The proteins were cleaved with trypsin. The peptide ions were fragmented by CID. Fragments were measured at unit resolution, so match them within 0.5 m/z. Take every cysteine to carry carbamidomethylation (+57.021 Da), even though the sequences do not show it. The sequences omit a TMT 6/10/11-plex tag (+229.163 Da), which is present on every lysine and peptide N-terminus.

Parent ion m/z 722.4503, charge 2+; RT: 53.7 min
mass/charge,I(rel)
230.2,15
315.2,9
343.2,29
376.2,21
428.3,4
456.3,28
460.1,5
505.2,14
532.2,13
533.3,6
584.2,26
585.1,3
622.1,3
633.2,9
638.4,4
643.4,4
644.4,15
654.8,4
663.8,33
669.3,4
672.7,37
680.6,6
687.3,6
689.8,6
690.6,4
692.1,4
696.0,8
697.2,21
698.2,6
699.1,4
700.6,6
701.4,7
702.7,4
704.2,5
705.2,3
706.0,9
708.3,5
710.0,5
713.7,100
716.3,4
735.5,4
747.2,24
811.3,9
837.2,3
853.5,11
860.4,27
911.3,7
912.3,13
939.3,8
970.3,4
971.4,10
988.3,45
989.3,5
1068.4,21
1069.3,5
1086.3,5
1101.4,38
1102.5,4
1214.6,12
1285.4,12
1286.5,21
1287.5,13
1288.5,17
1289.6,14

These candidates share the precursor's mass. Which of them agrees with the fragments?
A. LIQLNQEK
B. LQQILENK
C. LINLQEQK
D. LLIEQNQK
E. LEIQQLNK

Select A (LIQLNQEK). Matched b and y ions: 14 for A, 4 for B, 8 for C, 7 for D and 6 for E.

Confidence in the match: confident
Matched peaks: a1+ at 315.2, b1+ at 343.2, y1+ at 376.2, a2+ at 428.3, b2+ at 456.3, y2+ at 505.2, b3+ at 584.2, b3+ iso1 at 585.1, y3+ at 633.2, a4+ at 669.3, b4+ at 697.2, b4+ iso1 at 698.2, precursor-H2O++ at 713.7, y4+ at 747.2, b5+ at 811.3, y5+ at 860.4, b6+ at 939.3, y6-H2O+ at 970.3, y6-NH3+ at 971.4, y6+ at 988.3, y6+ iso1 at 989.3, b7+ at 1068.4, b7+ iso1 at 1069.3, y7+ at 1101.4, y7+ iso1 at 1102.5